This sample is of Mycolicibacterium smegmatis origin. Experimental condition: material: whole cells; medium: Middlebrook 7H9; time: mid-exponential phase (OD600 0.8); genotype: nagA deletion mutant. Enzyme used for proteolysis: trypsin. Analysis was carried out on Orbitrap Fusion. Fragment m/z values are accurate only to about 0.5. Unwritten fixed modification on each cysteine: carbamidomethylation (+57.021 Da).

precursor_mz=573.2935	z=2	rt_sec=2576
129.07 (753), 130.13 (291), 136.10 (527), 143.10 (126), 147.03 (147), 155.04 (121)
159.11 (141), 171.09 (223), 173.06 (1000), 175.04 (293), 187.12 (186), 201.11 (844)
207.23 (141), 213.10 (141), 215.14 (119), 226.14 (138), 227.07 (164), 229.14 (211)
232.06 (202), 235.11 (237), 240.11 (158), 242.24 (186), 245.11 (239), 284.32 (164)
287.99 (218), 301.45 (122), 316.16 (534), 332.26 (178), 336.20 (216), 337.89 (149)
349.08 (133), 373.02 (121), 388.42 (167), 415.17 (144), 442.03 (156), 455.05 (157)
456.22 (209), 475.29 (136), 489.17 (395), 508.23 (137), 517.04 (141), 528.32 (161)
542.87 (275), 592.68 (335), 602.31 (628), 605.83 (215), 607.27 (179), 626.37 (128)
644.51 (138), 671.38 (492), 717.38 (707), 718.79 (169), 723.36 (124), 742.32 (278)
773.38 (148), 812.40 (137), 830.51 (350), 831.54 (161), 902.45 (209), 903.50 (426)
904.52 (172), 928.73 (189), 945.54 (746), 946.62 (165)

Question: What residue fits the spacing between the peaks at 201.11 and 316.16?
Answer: That is a gap of 115.05, so it matches aspartate (D) (residue mass 115.03).

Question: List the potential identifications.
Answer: AEDLDINVTR
Match confidence: 99%

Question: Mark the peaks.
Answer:
a(2)	173.06
y(1)	175.04
b(2)	201.11
b(3)	316.16
y(4)	489.17
y(5)	602.31
y(6)	717.38
y(7)	830.51
y(7) 13C	831.54
y(8)	945.54
y(8) 13C	946.62

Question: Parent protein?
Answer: Large ribosomal subunit assembly factor BipA (typA, I7G6X1), residues 555 to 564.

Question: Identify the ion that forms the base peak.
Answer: That peak, m/z 173.06, is a(2): the first 2 residues (AE), charge 1+, minus CO.

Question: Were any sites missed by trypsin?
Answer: No.